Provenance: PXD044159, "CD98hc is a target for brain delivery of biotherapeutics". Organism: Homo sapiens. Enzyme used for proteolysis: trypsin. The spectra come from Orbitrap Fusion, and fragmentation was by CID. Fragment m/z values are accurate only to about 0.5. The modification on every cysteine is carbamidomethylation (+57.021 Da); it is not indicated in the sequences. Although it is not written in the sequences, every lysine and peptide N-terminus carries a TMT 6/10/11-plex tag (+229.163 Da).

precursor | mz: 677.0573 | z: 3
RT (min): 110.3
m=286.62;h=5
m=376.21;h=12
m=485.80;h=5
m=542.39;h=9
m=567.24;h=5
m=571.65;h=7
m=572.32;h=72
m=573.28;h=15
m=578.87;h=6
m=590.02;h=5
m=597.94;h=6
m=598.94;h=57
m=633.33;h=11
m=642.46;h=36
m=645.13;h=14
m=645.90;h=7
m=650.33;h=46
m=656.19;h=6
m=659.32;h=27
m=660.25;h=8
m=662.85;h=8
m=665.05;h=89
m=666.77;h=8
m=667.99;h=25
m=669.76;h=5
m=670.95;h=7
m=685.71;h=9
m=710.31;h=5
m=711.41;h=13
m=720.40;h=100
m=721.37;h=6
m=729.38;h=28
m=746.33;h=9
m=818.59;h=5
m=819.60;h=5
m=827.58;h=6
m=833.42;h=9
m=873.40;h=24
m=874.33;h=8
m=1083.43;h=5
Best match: EENISAPLISSSPVK
ID confidence: 0.99
Theoretical neutral mass: 2028.1509 Da; Share of listed intensity explained: 63%; Cleavages seen: 8 of 14; Protein: FERM domain-containing protein 3 (FRMD3, A2A2Y4); Position in protein: 405-419; Species: Homo sapiens; Order taken from the database: E1-A6, P13-V14
Peak labels: 720.40 (b12-H2O++), 572.32 (y3), 598.94 (b9++), 642.46 (b10++), 729.38 (b12++ or y5-NH3), 659.32 (y4), 873.40 (b6), 573.28 (y3 M+1), 376.21 (y1), 633.33 (b10-H2O++), 542.39 (b8++), 746.33 (y5), 685.71 (b11++), 833.42 (y6), 874.33 (b6 M+1), 660.25 (y4 M+1), 670.95 (prec-H2O+++), 578.87 (y9++), 1083.43 (b8), 485.80 (b7++), 818.59 (b14-H2O++), 286.62 (y3++)